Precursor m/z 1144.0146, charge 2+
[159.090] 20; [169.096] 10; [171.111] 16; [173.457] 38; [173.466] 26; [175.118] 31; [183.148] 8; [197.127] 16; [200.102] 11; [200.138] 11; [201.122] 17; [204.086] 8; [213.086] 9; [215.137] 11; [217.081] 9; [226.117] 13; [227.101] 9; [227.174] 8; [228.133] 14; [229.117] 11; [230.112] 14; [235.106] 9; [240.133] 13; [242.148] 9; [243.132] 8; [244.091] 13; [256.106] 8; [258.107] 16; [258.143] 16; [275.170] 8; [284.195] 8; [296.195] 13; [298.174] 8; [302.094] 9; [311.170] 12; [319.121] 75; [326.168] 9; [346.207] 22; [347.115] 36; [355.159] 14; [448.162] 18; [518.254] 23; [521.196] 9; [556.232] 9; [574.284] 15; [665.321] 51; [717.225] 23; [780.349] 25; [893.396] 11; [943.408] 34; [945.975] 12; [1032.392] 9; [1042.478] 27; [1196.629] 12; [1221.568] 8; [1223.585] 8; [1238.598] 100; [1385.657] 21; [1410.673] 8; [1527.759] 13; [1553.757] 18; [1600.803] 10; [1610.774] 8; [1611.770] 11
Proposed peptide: C(+57.02)WTDNGPAFPVVYDFGDAQK [99%]
Modified residues: carbamidomethylation on C1 | Formula: C104H143N25O32S | Precursor error: +4.1 ppm | Bond coverage: 13 of 19 | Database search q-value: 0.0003 | Neutral mass: 2286.015 Da | Stretches of unproven order: C1-W2, D4-N5, P7-A8, P10-V11, G16-D17, Q19-K20
Peak assignments: 159.090: Imm-W | 169.096: internal PA | 197.127: internal PV | 200.102: internal AQ | 217.081: internal TD | 226.117: internal GPA | 244.091: internal GDA | 258.143: y(2)-NH3 | 275.170: y(2) | 296.195: internal PVV | 319.121: a(2) | 346.207: y(3) | 347.115: b(2) | 448.162: b(3) | 518.254: y(5) | 574.284: internal PVVYD | 665.321: y(6) | 717.225: b(6)-NH3 | 780.349: y(7) | 943.408: y(8) | 1042.478: y(9) | 1221.568: y(11)-NH3 | 1238.598: y(11) | 1385.657: y(12) | 1553.757: y(14) | 1610.774: y(15) | 1611.770: y(15) iso1

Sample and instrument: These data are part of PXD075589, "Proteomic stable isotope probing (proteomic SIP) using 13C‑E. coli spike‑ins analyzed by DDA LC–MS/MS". Peptides were produced with trypsin as the protease. Spectra were acquired by HCD fragmentation; the instrument was Orbitrap Fusion.